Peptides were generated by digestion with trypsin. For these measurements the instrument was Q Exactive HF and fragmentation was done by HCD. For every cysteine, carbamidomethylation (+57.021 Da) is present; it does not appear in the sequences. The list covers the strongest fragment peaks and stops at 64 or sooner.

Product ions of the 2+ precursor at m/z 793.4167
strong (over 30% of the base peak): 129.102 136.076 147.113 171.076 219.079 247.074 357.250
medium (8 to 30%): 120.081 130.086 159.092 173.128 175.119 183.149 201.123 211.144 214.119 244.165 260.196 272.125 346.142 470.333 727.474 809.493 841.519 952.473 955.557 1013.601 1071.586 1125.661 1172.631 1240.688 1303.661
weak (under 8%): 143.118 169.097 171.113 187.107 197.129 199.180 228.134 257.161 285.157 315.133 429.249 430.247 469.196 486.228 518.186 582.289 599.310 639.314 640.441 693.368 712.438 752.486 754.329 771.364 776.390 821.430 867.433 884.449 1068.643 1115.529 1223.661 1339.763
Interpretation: DMVDGLNNSGIIPIK, 0.99
Elemental formula: C68H116N18O23S; Calculated mass: 1584.8181 Da; Mass error: +0.4 ppm; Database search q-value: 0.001; Precursor neutral mass: 1584.819 Da
Fragment annotation:
| m/z | ion |
|---|---|
| 129.10 | y1-H2O+ |
| 130.09 | y1-NH3+ |
| 143.12 | internal GL-CO |
| 147.11 | y1+ |
| 171.11 | internal GL |
| 183.15 | internal IP-CO |
| 211.14 | internal IP |
| 219.08 | a2+ |
| 228.13 | internal LN |
| 247.07 | b2+ |
| 260.20 | y2+ |
| 272.13 | internal VDG |
| 285.16 | internal GLN |
| 346.14 | b3+ |
| 357.25 | y3+ |
| 470.33 | y4+ |
| 518.19 | b5+ |
| 640.44 | y6+ |
| 727.47 | y7+ |
| 841.52 | y8+ |
| 955.56 | y9+ |
| 1068.64 | y10+ |
| 1125.66 | y11+ |
| 1223.66 | y12-NH3+ |
| 1240.69 | y12+ |
| 1339.76 | y13+ |